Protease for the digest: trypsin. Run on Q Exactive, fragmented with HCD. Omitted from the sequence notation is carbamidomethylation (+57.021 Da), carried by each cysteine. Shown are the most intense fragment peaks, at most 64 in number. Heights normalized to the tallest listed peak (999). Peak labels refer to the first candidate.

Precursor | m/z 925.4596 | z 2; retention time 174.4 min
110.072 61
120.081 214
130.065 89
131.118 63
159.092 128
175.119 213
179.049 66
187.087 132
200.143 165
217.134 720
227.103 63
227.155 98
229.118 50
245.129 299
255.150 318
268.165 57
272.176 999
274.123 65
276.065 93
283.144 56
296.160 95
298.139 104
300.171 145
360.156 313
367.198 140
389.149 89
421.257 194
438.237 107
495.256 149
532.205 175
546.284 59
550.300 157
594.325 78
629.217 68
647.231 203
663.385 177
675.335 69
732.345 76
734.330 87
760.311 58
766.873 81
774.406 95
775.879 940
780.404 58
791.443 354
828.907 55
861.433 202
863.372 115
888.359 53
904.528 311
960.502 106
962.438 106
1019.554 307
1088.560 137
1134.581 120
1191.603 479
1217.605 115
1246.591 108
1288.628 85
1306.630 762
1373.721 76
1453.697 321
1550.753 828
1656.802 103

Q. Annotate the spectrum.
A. 175.119 y_1, 421.257 y_3, 550.300 y_4, 663.385 y_5, 791.443 y_6, 904.528 y_7, 1019.554 y_8, 1134.581 y_9, 1191.603 y_10, 1306.630 y_11, 1453.697 y_12, 1550.753 y_13, 775.879 y_13²⁺, 300.171 b_2, 1288.628 y_11-H2O, 766.873 y_13-H2O²⁺, 272.176 a_2, 217.134 internal PF-CO, 229.118 internal DI, 245.129 internal PF, 360.156 internal PFD, 532.205 internal PFDGD, 647.231 internal PFDGDD, 120.081 F immonium, 159.092 W immonium

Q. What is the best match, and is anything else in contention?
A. WIPFDGDDIQLEFVR (confidence 0.99)
Likely also present: ICDPGLTSFEPEALGNLVEGMDFHK, 3+, precursor 926.10. Ions: 274.123 b_2, 389.149 b_3, 734.330 y_6, 863.372 y_7, 962.438 y_8, 1246.591 y_11, 1656.802 y_15